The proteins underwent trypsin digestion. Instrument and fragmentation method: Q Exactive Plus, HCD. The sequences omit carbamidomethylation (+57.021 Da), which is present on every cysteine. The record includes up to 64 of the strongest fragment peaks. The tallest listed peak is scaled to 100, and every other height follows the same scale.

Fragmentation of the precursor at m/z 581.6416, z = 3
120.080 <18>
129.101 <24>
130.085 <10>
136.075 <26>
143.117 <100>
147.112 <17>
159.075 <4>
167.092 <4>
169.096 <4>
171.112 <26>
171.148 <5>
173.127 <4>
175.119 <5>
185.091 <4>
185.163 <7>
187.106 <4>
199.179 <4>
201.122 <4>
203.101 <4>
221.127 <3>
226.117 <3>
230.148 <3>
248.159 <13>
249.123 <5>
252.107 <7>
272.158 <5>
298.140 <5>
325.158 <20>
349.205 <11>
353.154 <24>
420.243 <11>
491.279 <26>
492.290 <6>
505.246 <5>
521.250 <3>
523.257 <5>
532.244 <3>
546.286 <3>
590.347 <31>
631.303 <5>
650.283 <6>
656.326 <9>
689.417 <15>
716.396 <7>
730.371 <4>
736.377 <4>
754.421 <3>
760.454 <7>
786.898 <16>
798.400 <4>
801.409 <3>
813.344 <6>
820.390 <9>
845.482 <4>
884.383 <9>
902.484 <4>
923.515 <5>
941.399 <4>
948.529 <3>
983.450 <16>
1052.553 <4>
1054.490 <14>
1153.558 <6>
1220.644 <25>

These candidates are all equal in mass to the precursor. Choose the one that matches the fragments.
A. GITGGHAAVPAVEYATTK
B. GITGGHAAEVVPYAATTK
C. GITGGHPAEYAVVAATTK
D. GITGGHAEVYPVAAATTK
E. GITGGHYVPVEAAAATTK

Chosen: C (GITGGHPAEYAVVAATTK). For the b and y ions, the match counts are 10 for A, 11 for B, 20 for C, 11 for D and 11 for E.

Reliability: 0.99
Ions assigned: y1 = 147.112; y2 = 248.159; y3 = 349.205; y4 = 420.243; y5 = 491.279; y6 = 590.347; y7 = 689.417; y8 = 760.454; y9 = 923.515; y10 = 1052.553; y12 = 1220.644; y15++ = 736.377; y16++ = 786.898; b2 = 171.112; b3 = 272.158; b6 = 523.257; b9 = 820.390; b10 = 983.450; b11 = 1054.490; b12 = 1153.558; y1-H2O = 129.101; y1-NH3 = 130.085; y2-H2O = 230.148; b6-H2O = 505.246; a2 = 143.117; internal TG = 159.075; internal PA = 169.096; internal TT-H2O = 185.091; internal TT = 203.101; internal GGH = 252.107; internal PAE = 298.140; internal TGGH = 353.154; internal PAEYAV = 631.303; immonium Y = 136.075